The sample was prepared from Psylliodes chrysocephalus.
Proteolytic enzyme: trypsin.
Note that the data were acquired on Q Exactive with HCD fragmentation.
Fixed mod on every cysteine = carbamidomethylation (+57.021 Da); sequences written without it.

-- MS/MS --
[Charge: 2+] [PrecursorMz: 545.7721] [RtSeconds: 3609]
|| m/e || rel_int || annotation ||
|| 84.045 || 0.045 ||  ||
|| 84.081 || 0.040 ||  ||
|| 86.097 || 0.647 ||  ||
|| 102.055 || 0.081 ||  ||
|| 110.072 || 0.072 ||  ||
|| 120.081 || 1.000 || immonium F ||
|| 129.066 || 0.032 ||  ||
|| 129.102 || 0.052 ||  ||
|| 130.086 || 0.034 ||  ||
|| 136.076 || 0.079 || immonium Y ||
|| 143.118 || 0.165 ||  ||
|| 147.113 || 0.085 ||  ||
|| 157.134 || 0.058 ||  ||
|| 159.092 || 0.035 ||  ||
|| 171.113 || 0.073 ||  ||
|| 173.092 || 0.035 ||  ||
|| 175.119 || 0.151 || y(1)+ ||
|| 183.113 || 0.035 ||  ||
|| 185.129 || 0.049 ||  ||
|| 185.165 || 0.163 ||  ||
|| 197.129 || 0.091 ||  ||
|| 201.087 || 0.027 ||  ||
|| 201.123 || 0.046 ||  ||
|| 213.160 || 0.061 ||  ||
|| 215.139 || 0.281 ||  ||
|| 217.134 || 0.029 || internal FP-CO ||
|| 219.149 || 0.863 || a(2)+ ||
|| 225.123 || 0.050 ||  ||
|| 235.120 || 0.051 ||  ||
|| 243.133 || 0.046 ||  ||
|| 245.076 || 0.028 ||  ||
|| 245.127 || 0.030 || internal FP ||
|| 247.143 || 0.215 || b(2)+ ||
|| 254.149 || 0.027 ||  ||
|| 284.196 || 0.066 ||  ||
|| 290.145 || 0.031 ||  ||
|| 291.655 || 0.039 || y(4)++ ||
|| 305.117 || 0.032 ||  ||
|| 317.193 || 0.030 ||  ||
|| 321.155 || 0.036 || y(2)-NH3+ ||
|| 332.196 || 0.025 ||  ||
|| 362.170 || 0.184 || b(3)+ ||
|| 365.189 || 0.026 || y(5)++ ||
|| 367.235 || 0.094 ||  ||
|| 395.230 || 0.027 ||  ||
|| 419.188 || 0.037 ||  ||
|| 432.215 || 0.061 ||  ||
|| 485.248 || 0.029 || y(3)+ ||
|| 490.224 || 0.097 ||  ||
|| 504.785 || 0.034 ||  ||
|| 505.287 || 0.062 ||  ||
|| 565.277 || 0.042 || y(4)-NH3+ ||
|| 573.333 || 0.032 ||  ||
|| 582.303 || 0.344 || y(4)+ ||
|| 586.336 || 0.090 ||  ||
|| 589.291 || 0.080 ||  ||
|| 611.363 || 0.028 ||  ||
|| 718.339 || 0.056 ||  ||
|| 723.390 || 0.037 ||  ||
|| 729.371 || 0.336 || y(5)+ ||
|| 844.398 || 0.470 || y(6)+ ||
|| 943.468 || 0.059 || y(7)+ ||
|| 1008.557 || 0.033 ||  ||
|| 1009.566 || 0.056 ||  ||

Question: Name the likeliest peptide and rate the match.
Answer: {"FVDFPFYR": "99%"}